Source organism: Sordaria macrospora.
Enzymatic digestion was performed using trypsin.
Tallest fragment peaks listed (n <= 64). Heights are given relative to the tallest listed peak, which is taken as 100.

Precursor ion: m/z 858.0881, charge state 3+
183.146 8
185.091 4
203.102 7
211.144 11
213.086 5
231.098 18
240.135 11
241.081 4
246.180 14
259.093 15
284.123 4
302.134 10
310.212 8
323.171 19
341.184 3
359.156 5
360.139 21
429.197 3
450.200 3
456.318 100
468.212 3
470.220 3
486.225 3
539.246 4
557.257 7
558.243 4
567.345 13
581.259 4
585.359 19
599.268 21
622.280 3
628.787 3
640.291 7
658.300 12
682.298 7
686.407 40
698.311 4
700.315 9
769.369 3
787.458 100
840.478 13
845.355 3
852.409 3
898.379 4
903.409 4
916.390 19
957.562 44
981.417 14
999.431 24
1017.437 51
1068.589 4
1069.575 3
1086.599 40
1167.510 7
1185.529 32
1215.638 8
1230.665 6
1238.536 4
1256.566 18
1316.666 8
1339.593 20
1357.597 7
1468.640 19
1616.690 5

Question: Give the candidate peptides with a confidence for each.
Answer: TAEGPTTEETPAATEEVATTEPIVK
Posterior probability: 95%
Alternatives: none in contention

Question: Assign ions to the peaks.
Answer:
internal-TT-H2O	185.091
internal-TT	203.102
internal-PI	211.144
internal-TE-H2O	213.086
internal-TE	231.098
internal-PAA	240.135
internal-EE-H2O	241.081
y2	246.180
internal-EE	259.093
b3-H2O	284.123
b3	302.134
internal-PIV	310.212
internal-TPAA	341.184
b4	359.156
internal-TEE	360.139
internal-PTTE	429.197
y4	456.318
b6-H2O	539.246
b6	557.257
internal-PTTEE	558.243
y5-H2O	567.345
y5	585.359
internal-PAATEE	599.268
b7-H2O	640.291
b7	658.300
y6	686.407
y7	787.458
y8-H2O	840.478
parent-NH3 3+	852.409
b9-H2O	898.379
b9	916.390
y9	957.562
b10-H2O	999.431
b10	1017.437
y10-H2O	1068.589
y10-NH3	1069.575
y10	1086.599
b12-H2O	1167.510
b12	1185.529
y11	1215.638
b13-H2O	1238.536
b13	1256.566
b14-H2O	1339.593
b14	1357.597
b15-H2O	1468.640

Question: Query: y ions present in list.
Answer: y2, y4, y5, y6, y7, y9, y10 and y11.

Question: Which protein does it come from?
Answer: PH domain-containing protein (SMACR_00211, A0A8S9A1B3), residues 252 to 276.